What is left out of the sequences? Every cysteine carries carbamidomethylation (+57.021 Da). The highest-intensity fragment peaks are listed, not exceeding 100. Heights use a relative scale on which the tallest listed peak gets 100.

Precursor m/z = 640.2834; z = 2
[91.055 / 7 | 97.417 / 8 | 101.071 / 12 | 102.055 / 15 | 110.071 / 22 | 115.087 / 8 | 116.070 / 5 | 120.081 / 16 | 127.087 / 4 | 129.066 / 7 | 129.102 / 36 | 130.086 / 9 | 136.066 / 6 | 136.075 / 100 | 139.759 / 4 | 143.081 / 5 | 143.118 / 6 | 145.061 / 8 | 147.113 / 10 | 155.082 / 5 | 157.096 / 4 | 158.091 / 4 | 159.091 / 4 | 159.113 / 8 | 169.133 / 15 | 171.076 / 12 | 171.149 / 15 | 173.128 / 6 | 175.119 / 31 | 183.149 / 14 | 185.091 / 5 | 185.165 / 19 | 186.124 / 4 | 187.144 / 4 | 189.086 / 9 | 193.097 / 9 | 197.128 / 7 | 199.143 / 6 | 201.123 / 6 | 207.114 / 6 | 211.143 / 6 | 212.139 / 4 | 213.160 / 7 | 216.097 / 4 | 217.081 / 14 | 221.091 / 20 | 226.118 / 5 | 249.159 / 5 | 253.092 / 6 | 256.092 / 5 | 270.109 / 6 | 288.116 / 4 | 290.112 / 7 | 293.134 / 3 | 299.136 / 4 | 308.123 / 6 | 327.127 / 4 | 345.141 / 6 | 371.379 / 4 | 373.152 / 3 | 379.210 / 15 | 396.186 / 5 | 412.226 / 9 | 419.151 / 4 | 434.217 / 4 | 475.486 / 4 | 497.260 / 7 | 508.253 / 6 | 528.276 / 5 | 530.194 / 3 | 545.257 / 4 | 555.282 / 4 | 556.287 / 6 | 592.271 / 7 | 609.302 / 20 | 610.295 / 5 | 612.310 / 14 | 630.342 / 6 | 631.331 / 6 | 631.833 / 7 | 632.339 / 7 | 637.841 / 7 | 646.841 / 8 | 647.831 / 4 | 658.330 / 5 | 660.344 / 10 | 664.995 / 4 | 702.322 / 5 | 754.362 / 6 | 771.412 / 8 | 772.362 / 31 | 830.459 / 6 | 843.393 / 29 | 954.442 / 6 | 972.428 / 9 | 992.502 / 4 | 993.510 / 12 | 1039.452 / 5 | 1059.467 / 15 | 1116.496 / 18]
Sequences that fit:
1. YGSEAYTEGFR, probability 0.99
Mods: none | Formula: C57H78N14O20 | Precursor error: +0.4 ppm | Bonds covered: 9 of 10 | Order not fixed by the main ion series: G9-F10
Identified fragments: {"y1": 175.119, "y3": 379.210, "y4": 508.253, "y5": 609.302, "y6": 772.362, "y7": 843.393, "y8": 972.428, "y9": 1059.467, "y10": 1116.496, "b2": 221.091, "b3": 308.123, "y1-17": 158.091, "y5-17": 592.271, "y6-18": 754.362, "y8-18": 954.442, "b3-18": 290.112, "b4-18": 419.151, "a2": 193.097, "internal GSEA": 345.141, "Imm-E": 102.055, "Imm-F": 120.081, "Imm-Y": 136.075}

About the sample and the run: The digest was prepared with trypsin. Precursors were fragmented using HCD; instrument: Q Exactive.